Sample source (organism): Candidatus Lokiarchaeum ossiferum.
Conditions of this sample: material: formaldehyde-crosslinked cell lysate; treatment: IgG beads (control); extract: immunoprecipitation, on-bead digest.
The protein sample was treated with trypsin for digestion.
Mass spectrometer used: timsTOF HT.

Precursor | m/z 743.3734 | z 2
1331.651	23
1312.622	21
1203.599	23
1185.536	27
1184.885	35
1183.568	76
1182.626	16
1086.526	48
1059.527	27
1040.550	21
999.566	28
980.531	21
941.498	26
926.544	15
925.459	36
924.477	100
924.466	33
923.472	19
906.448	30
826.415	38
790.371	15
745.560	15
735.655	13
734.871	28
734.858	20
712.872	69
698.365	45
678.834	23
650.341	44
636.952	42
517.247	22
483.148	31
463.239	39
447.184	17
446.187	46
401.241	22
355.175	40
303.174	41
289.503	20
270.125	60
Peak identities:
* 303.174 = y2
* 941.498 = y8
* 1040.550 = y9
* 650.341 = y11++
* 446.187 = b3
* 1086.526 = b9
* 1183.568 = b10
* 826.415 = y7-H2O
* 923.472 = y8-H2O
* 924.466 = y8-NH3
* 734.858 = p-NH3++
Peptide candidates:
1. WVC[Carbamidomethyl]VPSNSRPQR, probability 0.90
Monoisotopic mass: 1484.7307 Da
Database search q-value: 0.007
Protein match: Indolepyruvate oxidoreductase subunit IorA (NEF87_005012, A0ABY6I2C8)
Organism: Candidatus Lokiarchaeum
Measured neutral mass: 1484.732 Da
Order not shown by the fragments: V2-C3, P5-R9, Q11-R12